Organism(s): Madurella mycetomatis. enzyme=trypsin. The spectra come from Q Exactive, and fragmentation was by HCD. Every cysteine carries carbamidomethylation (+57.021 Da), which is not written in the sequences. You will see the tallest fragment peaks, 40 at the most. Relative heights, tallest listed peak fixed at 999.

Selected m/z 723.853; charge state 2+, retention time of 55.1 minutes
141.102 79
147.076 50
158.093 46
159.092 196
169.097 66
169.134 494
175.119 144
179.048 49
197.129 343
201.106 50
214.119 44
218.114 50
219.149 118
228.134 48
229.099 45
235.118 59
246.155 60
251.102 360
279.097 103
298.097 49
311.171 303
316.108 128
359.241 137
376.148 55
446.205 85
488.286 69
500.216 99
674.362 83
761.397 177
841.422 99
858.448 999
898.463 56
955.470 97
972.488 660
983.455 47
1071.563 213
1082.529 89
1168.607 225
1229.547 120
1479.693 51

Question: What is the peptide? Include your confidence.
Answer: DYPVNPSWEIAR
Posterior probability: 0.99
Other contenders: none in contention

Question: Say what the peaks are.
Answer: y1-NH3 at 158.09 | W immonium at 159.09 | int PV-CO at 169.13 | y1 at 175.12 | int PV at 197.13 | int VN at 214.12 | y2 at 246.16 | a2 at 251.10 | b2 at 279.10 | int PVN at 311.17 | y3 at 359.24 | b3 at 376.15 | y4 at 488.29 | int PSWE at 500.22 | y5 at 674.36 | y6 at 761.40 | y7-NH3 at 841.42 | y7 at 858.45 | y8-NH3 at 955.47 | y8 at 972.49 | y9 at 1071.56 | y10 at 1168.61

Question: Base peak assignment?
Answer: The ion at m/z 858.448 is y7, corresponding to the last 7 residues (PSWEIAR), charge 1+.